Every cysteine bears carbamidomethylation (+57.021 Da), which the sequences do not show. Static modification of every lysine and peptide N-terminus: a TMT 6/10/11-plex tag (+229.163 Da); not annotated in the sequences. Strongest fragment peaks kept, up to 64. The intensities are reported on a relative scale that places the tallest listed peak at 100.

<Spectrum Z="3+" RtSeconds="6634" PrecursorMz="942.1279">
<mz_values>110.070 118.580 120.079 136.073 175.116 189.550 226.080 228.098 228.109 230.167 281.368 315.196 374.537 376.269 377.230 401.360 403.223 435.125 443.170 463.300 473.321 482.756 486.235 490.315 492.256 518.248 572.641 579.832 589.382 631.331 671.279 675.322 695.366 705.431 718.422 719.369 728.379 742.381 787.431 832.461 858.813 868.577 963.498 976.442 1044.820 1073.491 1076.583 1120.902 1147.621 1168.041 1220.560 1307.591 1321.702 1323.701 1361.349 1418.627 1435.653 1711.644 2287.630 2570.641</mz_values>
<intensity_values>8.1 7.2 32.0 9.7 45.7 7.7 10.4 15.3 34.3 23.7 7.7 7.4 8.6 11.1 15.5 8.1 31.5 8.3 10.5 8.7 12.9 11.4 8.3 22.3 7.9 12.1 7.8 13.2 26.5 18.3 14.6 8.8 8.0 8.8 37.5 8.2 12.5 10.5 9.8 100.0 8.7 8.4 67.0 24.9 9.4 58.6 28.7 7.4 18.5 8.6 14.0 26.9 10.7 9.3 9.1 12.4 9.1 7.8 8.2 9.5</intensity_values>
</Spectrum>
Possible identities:
- FLVENMLANQQSFPSEEIDLDR	almost certain, 99%
Mods: only the fixed ones
Molecular formula: C121[13C]4H195N30[15N]O41S
Monoisotopic mass: 2823.3952 Da
Explained intensity: 63%
Cleavages seen: 17 of 21
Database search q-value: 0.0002
From protein: Ras-related protein Rab-32 (Rab32, Q9CZE3)
Organism: Mus musculus
Precursor neutral mass: 2823.362 Da
Fragment matches:
120.079  imm(F)
175.116  y1
230.167  whole tag
377.230  b1
403.223  y3
443.170  internal-PSEE
490.315  b2
518.248  y4
589.382  b3
631.331  y5
671.279  internal-PSEEID
718.422  b4
832.461  b5
963.498  b6
976.442  y8
1073.491  y9
1076.583  b7
1147.621  b8
1220.560  y10
1307.591  y11
1418.627  y12-NH3
1435.653  y12

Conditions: Source species: Mus musculus. Striatal proteins digested on S-Trap with trypsin/LysC, TMT 11-plex labelled, pooled, high-pH reversed-phase fractionated into 24 fractions; nanoLC on C18 with Orbitrap Exploris 240 plus FAIMS Pro (CV -45/-60), HCD MS/MS. Sample details: run type: fraction series; material: striatum; mixed conditions: vehicle + L-dopa and sitagliptin + L-dopa; fraction: fraction 05. Peptides were produced with trypsin as the protease. Fragment spectra were generated by HCD and measured on Orbitrap Exploris 240.